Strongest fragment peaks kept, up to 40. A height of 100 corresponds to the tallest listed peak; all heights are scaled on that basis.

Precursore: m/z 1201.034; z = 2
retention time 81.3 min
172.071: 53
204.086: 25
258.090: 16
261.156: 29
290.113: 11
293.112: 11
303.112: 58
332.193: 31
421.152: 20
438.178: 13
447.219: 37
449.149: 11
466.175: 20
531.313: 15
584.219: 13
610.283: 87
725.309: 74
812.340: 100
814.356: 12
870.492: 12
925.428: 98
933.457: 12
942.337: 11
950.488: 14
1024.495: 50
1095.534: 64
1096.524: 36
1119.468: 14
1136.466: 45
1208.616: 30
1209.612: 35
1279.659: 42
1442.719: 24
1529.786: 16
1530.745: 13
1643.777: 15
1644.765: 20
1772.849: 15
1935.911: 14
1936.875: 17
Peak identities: 261.16 is y2 +NK, 332.19 is y3 +A, 447.22 is y4 +D, 610.28 is y5 +Y, 725.31 is y6 +N(deam), 812.34 is y7 +S, 925.43 is y8 +L, 1024.50 is y9 +V, 1095.53 is y10 +A, 1208.62 is y11 +L, 1279.66 is y12 +A, 1442.72 is y13 +Y, 1643.78 is y15 +NS, 1772.85 is y16 +E, 1935.91 is y17 +Y, 172.07 is b2 +GN, 303.11 is b3 +M, 466.18 is b4 +Y, 449.15 is b4-NH3, 942.34 is b8-NH3, 438.18 is a4, 293.11 is int. YE, 1209.61 is y11 isotope
What it could be: {"GNMYYENSYALAVLSN(deam)YDANK": "99%"}
Modified residues: deamidation on N16
Elemental formula: C106H153N25O37S
Backbone bonds with an ion: 17 of 20
Protein: Epidermal growth factor receptor (EGFR, P00533)
Protein positions: 109-129

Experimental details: In terms of species, the sample is from Homo sapiens. Experimental condition: material: cells; genotype: wild type EGFR; extract: EGFR immunoprecipitate; method: AP-MS, Q Exactive. Protein cleavage by trypsin. The technique used to fragment the peptides was HCD.